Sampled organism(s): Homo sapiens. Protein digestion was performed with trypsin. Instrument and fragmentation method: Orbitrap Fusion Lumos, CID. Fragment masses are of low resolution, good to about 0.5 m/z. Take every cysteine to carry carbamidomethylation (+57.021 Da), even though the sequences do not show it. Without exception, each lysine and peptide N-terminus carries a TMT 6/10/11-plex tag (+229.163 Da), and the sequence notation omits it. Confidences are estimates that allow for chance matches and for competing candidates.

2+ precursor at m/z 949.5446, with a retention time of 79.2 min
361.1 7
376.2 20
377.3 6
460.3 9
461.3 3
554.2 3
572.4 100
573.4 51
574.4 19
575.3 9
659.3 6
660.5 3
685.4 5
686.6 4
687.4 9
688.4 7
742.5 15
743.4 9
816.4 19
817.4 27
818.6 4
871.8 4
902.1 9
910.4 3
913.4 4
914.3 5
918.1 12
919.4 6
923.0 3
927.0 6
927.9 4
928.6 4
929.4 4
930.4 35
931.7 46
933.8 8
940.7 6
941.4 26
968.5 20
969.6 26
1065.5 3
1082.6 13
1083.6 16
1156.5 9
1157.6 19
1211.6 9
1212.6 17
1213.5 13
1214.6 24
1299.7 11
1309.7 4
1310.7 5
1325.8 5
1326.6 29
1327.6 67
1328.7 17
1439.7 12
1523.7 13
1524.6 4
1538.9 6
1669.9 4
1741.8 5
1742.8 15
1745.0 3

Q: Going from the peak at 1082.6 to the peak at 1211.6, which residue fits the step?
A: Delta = 129.0; match: glutamate (E) (residue mass 129.0).

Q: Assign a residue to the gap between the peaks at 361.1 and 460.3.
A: For a gap of 99.2, the match is valine (V), with residue mass 99.1.

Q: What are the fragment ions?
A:
376.2  y1
572.4  y3
685.4  y4
742.5  y5
968.5  y7
1082.6  y8
1211.6  y9
361.1  b1
460.3  b2
687.4  b4
816.4  b5
930.4  b6
1156.5  b8
1326.6  b10
1065.5  y8-NH3
913.4  b6-NH3
1309.7  b10-NH3
659.3  a4
940.7  precursor-H2O²⁺
377.3  y1 13C
461.3  b2 13C
743.4  y5 13C

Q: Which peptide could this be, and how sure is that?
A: MVNIENPEGIPVK
Confidence: secure

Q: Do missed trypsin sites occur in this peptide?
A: None present.